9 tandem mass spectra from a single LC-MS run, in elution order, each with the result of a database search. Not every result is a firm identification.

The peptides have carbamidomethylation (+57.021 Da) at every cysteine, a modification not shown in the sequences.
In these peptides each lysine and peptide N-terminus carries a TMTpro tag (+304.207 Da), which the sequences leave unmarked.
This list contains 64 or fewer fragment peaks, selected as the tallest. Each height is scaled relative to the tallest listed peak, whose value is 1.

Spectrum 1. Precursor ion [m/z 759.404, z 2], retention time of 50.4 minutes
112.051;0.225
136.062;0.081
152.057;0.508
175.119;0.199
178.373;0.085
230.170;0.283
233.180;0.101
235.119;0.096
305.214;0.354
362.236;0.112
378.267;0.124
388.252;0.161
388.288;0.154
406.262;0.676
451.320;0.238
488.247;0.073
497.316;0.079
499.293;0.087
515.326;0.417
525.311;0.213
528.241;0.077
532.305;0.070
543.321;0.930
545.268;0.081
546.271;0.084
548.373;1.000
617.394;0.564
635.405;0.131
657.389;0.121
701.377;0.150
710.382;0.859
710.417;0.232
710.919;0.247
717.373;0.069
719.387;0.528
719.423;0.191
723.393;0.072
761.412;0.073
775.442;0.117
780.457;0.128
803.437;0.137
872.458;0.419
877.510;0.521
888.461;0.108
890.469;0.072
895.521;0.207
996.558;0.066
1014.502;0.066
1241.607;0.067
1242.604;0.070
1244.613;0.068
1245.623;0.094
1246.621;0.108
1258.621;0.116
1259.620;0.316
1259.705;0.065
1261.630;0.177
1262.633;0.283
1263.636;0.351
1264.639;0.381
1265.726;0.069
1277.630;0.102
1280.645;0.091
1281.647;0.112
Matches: {"THPYS(+79.97)PK": 0.99}
Residues the ladder does not order: P3-Y4
Peak labels: 451.320 is y1+ +K, 548.373 is y2+ +P, 488.247 is y5++ +PYS(+79.97), 406.262 is b1+ +T, 543.321 is b2+ +H, 803.437 is b4+ +PY, 617.394 is y3-H3PO4+, 780.457 is y4-H3PO4+, 877.510 is y5-H3PO4+, 525.311 is b2-H2O+, 872.458 is b5-H3PO4+, 378.267 is a1+, 515.326 is a2+, 775.442 is a4+, 710.417 is parent-H3PO4++, 235.119 is int. HP, 305.214 is whole tag, 710.919 is parent-H3PO4++ iso1

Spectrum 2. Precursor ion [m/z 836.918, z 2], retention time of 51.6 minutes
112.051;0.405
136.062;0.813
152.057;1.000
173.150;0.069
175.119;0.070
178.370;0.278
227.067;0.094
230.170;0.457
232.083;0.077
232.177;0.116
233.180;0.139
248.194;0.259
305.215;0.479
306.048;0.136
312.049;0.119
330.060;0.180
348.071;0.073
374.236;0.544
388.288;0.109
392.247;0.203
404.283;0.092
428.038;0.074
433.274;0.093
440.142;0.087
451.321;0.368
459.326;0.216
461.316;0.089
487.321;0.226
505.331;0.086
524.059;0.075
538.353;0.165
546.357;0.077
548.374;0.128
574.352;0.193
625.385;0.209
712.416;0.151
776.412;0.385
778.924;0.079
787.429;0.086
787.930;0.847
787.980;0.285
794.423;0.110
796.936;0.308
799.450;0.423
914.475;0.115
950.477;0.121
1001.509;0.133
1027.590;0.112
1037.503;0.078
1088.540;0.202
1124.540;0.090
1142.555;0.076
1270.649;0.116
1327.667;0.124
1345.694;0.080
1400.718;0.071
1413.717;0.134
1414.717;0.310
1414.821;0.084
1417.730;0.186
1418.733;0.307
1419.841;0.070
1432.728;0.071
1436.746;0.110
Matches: {"SIS(+79.97)SDSSSSK": 0.70, "S(+79.97)ISSDSSSSK": 0.25}
Source protein: G protein-regulated inducer of neurite outgrowth 3 (Gprin3, Q8BWS5) | Location: 721-730 | Organism: Mus musculus
Peak labels for the first candidate: 451.321 is y1+ +K, 538.353 is y2+ +S, 625.385 is y3+ +S, 712.416 is y4+ +S, 799.450 is y5+ +S, 914.475 is y6+ +D, 1001.509 is y7+ +S, 392.247 is b1+ +S, 505.331 is b2+ +I, 487.321 is b2-H2O+, 574.352 is b3-H3PO4+, 776.412 is b5-H3PO4+, 950.477 is b7-H3PO4+, 1037.503 is b8-H3PO4+, 1124.540 is b9-H3PO4+, 787.930 is parent-H3PO4++, 305.215 is whole tag

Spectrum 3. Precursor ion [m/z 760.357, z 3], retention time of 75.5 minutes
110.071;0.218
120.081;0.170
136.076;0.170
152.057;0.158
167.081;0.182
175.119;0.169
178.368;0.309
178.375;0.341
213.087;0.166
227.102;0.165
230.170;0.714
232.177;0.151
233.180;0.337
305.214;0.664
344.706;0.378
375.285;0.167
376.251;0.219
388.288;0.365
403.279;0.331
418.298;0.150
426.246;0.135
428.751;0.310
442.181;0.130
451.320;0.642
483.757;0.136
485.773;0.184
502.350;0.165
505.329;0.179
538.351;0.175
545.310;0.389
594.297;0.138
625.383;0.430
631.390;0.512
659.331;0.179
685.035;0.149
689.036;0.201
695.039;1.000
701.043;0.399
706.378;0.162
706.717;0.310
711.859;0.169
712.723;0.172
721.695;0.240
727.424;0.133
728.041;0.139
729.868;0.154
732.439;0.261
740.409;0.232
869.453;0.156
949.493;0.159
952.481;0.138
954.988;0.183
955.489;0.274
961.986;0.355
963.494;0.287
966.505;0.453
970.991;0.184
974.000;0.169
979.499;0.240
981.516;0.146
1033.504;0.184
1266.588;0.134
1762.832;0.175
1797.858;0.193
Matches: {"ASS(+79.97)RVS(+79.97)GGFPEDSSK": 0.60, "AS(+79.97)SRVS(+79.97)GGFPEDSSK": 0.40}
Source protein: Syntaxin-7 (Stx7, O70439) | Location: 124-138 | Organism: Mus musculus
Peak labels for the first candidate: 451.320 is y1+ +K, 538.351 is y2+ +S, 625.383 is y3+ +S, 740.409 is y4+ +D, 869.453 is y5+ +E, 966.505 is y6+ +P, 483.757 is y6++, 376.251 is b1+ +A, 344.706 is b4-H3PO4++, 120.081 is immonium F, 305.214 is whole tag

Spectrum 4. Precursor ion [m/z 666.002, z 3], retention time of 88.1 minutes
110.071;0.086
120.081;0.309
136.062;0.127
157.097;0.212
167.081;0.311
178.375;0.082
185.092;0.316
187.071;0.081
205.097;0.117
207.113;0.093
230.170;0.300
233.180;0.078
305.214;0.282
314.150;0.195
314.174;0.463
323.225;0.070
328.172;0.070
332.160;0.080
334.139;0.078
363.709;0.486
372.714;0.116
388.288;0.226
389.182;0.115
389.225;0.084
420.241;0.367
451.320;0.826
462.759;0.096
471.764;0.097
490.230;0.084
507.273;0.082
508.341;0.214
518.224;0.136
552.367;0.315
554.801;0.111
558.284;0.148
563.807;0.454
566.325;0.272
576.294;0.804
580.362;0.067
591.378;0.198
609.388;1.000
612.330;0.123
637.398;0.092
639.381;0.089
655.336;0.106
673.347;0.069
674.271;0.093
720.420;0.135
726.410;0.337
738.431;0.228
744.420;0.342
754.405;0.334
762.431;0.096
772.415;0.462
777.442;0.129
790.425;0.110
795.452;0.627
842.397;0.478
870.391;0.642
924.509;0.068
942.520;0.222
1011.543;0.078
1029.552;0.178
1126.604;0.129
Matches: {"DSS(+79.97)PVPSFGEGTK": 0.98}
Source protein: Family with sequence similarity 98, member C (Fam98c, E9PYD1) | Location: 127-139 | Organism: Mus musculus | Residues the ladder does not order: P4-V5
Peak labels: 451.320 is y1+ +K, 552.367 is y2+ +T, 609.388 is y3+ +G, 738.431 is y4+ +E, 795.452 is y5+ +G, 942.520 is y6+ +F, 471.764 is y6++, 1029.552 is y7+ +S, 1126.604 is y8+ +P, 563.807 is y8++, 420.241 is b1+ +D, 507.273 is b2+ +S, 674.271 is b3+ +S(+79.97), 870.391 is b5+ +PV, 591.378 is y3-H2O+, 720.420 is y4-H2O+, 777.442 is y5-H2O+, 389.225 is y5-H2O++, 924.509 is y6-H2O+, 462.759 is y6-H2O++, 1011.543 is y7-H2O+, 554.801 is y8-H2O++, 576.294 is b3-H3PO4+, 673.347 is b4-H3PO4+, 772.415 is b5-H3PO4+, 842.397 is a5+, 157.097 is int. PS-CO, 167.081 is int. PS-H2O, 185.092 is int. PS, 187.071 is int. GE, 205.097 is int. FG, 314.150 is int. PSF-H2O, 332.160 is int. PSF, 334.139 is int. FGE, 389.182 is int. PSFG, 518.224 is int. PSFGE, 120.081 is immonium F, 305.214 is whole tag

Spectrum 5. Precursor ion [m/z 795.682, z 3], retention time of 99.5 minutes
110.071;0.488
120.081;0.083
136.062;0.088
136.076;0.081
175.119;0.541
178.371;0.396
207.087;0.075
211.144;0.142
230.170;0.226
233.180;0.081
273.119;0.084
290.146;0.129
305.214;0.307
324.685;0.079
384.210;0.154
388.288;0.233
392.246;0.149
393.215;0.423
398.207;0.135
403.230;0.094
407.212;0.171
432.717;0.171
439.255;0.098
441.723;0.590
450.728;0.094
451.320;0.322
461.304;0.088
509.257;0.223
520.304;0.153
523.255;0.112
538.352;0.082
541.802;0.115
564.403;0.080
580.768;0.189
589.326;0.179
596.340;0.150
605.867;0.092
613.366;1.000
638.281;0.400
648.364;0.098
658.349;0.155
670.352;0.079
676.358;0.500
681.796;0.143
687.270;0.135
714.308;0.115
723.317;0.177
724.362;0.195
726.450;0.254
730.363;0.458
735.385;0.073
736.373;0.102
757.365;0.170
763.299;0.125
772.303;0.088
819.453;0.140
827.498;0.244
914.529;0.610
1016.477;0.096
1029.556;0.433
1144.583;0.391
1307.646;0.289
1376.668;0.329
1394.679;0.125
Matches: {"SQS(+79.97)SHS(+79.97)YDDSTLPLIDR": 0.85, "SQSS(+79.97)HS(+79.97)YDDSTLPLIDR": 0.15}
Source protein: Catenin delta-1 (Ctnnd1, P30999) | Location: 859-875 | Organism: Mus musculus | Residues the ladder does not order: S3-S6, P13-L14
Peak labels for the first candidate: 175.119 is y1+ +R, 290.146 is y2+ +D, 403.230 is y3+ +I, 613.366 is y5+ +PL, 726.450 is y6+ +L, 827.498 is y7+ +T, 914.529 is y8+ +S, 1029.556 is y9+ +D, 1144.583 is y10+ +D, 1307.646 is y11+ +Y, 392.246 is b1+ +S, 520.304 is b2+ +Q, 273.119 is y2-NH3+, 596.340 is y5-NH3+, 1376.668 is y12-H3PO4+, 757.365 is y13-H3PO4++, 589.326 is b3-H3PO4+, 676.358 is b4-H3PO4+, 407.212 is b5-H3PO4++, 687.270 is b9-H3PO4++, 211.144 is int. LP, 439.255 is int. PLID, 110.071 is immonium H, 136.076 is immonium Y, 305.214 is whole tag

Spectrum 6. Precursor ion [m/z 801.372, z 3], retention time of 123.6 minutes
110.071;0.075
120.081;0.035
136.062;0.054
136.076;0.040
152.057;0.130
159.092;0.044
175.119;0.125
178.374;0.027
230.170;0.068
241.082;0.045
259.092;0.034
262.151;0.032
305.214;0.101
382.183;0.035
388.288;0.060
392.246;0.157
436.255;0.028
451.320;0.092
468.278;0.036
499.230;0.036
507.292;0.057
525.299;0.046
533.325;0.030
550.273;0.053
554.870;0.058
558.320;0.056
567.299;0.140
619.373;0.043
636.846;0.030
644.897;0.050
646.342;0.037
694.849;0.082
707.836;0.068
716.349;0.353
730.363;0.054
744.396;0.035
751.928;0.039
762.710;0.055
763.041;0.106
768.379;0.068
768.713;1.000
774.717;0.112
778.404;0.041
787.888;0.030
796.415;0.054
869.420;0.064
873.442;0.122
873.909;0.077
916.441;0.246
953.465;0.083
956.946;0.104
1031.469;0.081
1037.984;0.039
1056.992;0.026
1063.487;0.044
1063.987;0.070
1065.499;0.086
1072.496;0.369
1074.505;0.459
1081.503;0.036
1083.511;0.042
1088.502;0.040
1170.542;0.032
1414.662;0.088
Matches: {"SPS(+79.97)WEPFRDWYPAHSR": 0.99}
Source protein: Heat shock protein beta-1 (Hspb1, P14602) | Location: 13-28 | Organism: Mus musculus | Residues the ladder does not order: P2-S3, W4-E5, P6-R8, P12-H14
Peak labels: 175.119 is y1+ +R, 262.151 is y2+ +S, 567.299 is y5+ +PAH, 730.363 is y6+ +Y, 916.441 is y7+ +W, 1031.469 is y8+ +D, 716.349 is y11++ +PFR, 873.909 is y13++ +WE, 392.246 is b1+ +S, 382.183 is y3-NH3+, 550.273 is y5-NH3+, 1170.542 is y9-NH3+, 1414.662 is y11-NH3+, 707.836 is y11-NH3++, 956.946 is y15-H3PO4++, 558.320 is b3-H3PO4+, 744.396 is b4-H3PO4+, 873.442 is b5-H3PO4+, 694.849 is b9-H3PO4++, 787.888 is b10-H3PO4++, 869.420 is b11-H3PO4++, 953.465 is b13-H3PO4++, 768.713 is parent-H3PO4+++, 110.071 is immonium H, 120.081 is immonium F, 136.076 is immonium Y, 159.092 is immonium W, 305.214 is whole tag

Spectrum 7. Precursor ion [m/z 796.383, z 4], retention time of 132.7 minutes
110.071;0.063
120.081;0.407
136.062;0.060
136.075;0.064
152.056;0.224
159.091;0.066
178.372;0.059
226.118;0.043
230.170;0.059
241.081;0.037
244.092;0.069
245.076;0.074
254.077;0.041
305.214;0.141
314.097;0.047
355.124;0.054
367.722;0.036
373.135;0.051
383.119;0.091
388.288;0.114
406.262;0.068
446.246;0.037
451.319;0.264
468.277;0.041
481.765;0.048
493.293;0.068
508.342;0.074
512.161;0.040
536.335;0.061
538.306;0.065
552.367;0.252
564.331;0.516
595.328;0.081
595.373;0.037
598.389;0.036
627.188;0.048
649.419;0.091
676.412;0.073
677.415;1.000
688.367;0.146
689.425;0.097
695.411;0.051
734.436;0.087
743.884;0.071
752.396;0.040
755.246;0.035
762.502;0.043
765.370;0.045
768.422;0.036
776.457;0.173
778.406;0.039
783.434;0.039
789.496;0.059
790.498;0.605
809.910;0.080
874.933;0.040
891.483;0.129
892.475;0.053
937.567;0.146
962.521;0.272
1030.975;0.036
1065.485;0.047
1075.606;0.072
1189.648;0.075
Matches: {"TSALLFSS(+79.97)DEEDQWNIADSHTK": 0.85, "TSALLFS(+79.97)SDEEDQWNIADSHTK": 0.15}
Source protein: WASH complex subunit 2 (Washc2, Q6PGL7) | Location: 607-628 | Organism: Mus musculus | Residues the ladder does not order: S7-E11
Peak labels for the first candidate: 451.319 is y1+ +K, 552.367 is y2+ +T, 689.425 is y3+ +H, 776.457 is y4+ +S, 891.483 is y5+ +D, 446.246 is y5++, 962.521 is y6+ +A, 481.765 is y6++, 1075.606 is y7+ +I, 538.306 is y7++, 1189.648 is y8+ +N, 595.328 is y8++, 688.367 is y9++ +W, 752.396 is y10++ +Q, 809.910 is y11++ +D, 406.262 is b1+ +T, 493.293 is b2+ +S, 564.331 is b3+ +A, 677.415 is b4+ +L, 790.498 is b5+ +L, 937.567 is b6+ +F, 743.884 is y10-NH3++, 1030.975 is y15-H3PO4++, 536.335 is a3+, 649.419 is a4+, 762.502 is a5+, 244.092 is int. DQ, 245.076 is int. DE, 355.124 is int. EDQ-H2O, 373.135 is int. EDQ, 110.071 is immonium H, 120.081 is immonium F, 159.091 is immonium W, 305.214 is whole tag

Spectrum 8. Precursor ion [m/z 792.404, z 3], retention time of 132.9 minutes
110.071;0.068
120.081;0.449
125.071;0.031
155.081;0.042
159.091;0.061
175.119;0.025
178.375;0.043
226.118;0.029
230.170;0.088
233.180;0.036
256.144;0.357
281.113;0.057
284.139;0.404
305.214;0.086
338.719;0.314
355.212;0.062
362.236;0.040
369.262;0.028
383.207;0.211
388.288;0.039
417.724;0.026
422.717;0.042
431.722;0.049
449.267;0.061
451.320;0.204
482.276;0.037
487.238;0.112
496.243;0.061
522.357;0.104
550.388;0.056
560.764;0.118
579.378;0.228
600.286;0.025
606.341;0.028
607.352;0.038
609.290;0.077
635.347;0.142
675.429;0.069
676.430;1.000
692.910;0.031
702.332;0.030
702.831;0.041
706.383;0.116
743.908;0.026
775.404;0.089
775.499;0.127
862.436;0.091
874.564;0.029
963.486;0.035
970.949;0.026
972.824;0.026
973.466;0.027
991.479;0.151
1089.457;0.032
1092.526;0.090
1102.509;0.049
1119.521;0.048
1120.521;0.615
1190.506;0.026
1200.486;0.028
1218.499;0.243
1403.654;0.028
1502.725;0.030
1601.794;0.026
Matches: {"GSWAS(+79.97)SEEPWVVPGAK": 0.75, "GSWASS(+79.97)EEPWVVPGAK": 0.20}
Source protein: ABI family member 3 binding protein (Abi3bp, A0A338P6S8) | Location: 400-415 | Organism: Mus musculus
Peak labels for the first candidate: 451.320 is y1+ +K, 522.357 is y2+ +A, 579.378 is y3+ +G, 676.430 is y4+ +P, 338.719 is y4++, 775.499 is y5+ +V, 874.564 is y6+ +V, 362.236 is b1+ +G, 449.267 is b2+ +S, 635.347 is b3+ +W, 706.383 is b4+ +A, 1089.457 is b7+ +S(+79.97)SE, 1218.499 is b8+ +E, 775.404 is b5-H3PO4+, 862.436 is b6-H3PO4+, 991.479 is b7-H3PO4+, 1120.521 is b8-H3PO4+, 1200.486 is b8-H2O+, 1403.654 is b10-H3PO4+, 1502.725 is b11-H3PO4+, 1601.794 is b12-H3PO4+, 607.352 is a3+, 1190.506 is a8+, 155.081 is int. PG, 226.118 is int. PGA, 256.144 is int. PW-CO, 284.139 is int. PW, 383.207 is int. PWV, 482.276 is int. PWVV, 159.091 is immonium W, 305.214 is whole tag

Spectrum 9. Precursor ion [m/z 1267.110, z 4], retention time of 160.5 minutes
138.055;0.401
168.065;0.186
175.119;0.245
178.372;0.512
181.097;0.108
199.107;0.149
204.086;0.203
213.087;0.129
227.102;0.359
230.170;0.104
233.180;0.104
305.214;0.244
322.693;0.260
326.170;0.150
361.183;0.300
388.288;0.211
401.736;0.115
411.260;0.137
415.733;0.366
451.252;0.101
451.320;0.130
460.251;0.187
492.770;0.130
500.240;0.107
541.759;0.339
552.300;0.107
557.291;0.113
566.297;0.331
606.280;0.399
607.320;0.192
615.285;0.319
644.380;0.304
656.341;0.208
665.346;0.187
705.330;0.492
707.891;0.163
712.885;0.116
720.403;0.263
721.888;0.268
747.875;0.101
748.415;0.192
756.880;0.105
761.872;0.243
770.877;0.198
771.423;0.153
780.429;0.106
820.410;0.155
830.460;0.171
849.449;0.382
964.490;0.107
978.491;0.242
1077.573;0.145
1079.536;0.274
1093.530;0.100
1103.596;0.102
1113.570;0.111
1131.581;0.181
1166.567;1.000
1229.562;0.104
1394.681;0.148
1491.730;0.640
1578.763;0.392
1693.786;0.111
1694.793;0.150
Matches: {"RNS(+79.97)WATEPTLVLDTEAKDEPDWEDSPEVSTEELFVGER": 0.99}
Source protein: Apolipoprotein B receptor (Apobr, Q8VBT6) | Location: 396-433 | Organism: Mus musculus | Residues the ladder does not order: R1-A5, T6-E7, P8-L10, L12-E23, E27-V28, G36-E37
Peak labels: 175.119 is y1+ +R, 361.183 is y3+ +GE, 181.097 is y3++, 460.251 is y4+ +V, 607.320 is y5+ +F, 720.403 is y6+ +L, 849.449 is y7+ +E, 978.491 is y8+ +E, 1079.536 is y9+ +T, 1166.567 is y10+ +S, 1394.681 is y12+ +EV, 1491.730 is y13+ +P, 1578.763 is y14+ +S, 1693.786 is y15+ +D, 500.240 is b5++, 1229.562 is b7+ +TE, 615.285 is b7++, 770.877 is b10++ +PTL, 820.410 is b11++ +V, 644.380 is b3-H3PO4+, 322.693 is b3-H3PO4++, 830.460 is b4-H3PO4+, 415.733 is b4-H3PO4++, 451.252 is b5-H3PO4++, 541.759 is b6-H2O++, 1131.581 is b7-H3PO4+, 566.297 is b7-H3PO4++, 606.280 is b7-H2O++, 665.346 is b9-H3PO4++, 705.330 is b9-H2O++, 721.888 is b10-H3PO4++, 761.872 is b10-H2O++, 771.423 is b11-H3PO4++, 199.107 is int. PT, 213.087 is int. PD, 227.102 is int. EP, 326.170 is int. PEV, 411.260 is int. PTLV, 748.415 is int. EAKD, 305.214 is whole tag, 1694.793 is y15+ iso1

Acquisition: Sampled organism(s): Mus musculus. Conditions of this sample: material: pancreas tissue; extract: phosphopeptide enrichment (Fe-NTA). The sample was digested using trypsin. Fragment spectra were generated by HCD and measured on Orbitrap Fusion Lumos.